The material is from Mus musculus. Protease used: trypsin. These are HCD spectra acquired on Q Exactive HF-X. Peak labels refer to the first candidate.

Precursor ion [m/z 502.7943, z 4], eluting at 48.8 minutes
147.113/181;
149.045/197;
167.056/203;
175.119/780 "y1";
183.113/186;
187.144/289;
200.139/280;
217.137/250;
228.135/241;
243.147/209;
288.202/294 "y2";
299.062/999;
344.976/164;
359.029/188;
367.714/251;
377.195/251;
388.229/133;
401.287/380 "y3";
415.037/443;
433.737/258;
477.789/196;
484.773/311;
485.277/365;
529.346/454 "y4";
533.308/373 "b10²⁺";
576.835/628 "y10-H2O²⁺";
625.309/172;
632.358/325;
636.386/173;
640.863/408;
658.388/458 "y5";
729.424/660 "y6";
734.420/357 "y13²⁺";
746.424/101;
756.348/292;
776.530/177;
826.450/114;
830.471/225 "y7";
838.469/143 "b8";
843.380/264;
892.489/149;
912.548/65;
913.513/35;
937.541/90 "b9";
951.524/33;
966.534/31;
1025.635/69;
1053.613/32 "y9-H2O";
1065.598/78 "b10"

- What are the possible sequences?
  VKNKAPAEVQITAEQLLR, probability 0.99